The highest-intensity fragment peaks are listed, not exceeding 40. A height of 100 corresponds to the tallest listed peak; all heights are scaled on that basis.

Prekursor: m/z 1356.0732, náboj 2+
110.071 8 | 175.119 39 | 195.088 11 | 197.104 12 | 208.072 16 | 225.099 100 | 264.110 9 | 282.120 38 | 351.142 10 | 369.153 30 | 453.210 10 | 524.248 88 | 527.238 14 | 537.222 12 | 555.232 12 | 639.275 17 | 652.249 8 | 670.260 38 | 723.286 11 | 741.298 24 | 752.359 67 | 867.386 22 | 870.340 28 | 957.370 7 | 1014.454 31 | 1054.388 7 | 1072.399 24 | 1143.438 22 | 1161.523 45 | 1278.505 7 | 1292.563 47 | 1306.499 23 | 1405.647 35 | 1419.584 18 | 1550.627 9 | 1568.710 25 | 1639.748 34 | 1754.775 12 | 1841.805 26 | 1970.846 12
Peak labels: no assignments
Assignment: no peptide assigned
Precursor neutral mass: 2710.132 Da

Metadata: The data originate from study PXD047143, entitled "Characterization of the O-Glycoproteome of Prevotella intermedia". The sample was sourced from Prevotella intermedia ATCC 25611 = DSM 20706. The sample: strain: ATCC 25611. Proteins were digested with trypsin. Spectrometer: Orbitrap Fusion Lumos.